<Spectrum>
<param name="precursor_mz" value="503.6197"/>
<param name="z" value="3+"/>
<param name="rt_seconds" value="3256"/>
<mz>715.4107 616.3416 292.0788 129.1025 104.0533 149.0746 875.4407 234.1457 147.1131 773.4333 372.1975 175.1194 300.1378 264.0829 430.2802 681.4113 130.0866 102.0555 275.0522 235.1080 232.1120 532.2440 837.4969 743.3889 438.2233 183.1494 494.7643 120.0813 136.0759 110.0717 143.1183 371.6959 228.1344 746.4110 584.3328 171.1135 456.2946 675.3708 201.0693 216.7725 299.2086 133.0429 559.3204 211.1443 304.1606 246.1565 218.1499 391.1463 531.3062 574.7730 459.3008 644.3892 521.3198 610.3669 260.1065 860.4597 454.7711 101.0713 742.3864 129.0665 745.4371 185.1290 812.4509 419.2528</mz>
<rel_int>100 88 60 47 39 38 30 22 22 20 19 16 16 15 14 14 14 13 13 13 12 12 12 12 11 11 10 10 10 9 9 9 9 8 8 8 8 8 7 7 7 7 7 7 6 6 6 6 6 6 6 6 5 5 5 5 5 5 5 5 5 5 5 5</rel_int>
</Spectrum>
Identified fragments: 147.11 (y(1) +K) | 218.15 (y(2) +A) | 459.30 (y(4) +IQ) | 675.37 (y(6) +SE) | 746.41 (y(7) +A) | 875.44 (y(8) +E) | 438.22 (y(8)^2+) | 494.76 (y(9)^2+ +I) | 521.32 (b(4)) | 130.09 (y(1)-17) | 745.44 (b(6)-18) | 129.10 (a(1)) | 101.07 (Q immonium) | 102.06 (E immonium) | 110.07 (H immonium)
Ranking:
* (carb)-LHKVIEASEIQAK, less likely, 35%
* LHK(carb)VIEASEIQAK, less likely, 5%
The site of the modification is ambiguous.
Observed mass: 1507.837 Da

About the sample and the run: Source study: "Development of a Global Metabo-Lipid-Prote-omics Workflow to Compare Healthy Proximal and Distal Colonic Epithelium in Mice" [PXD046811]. Origin (species): Mus musculus. Sample conditions: genotype: wild type; health: healthy. Proteins were cut into peptides with trypsin. Fragment spectra were generated by HCD and measured on Q Exactive HF-X.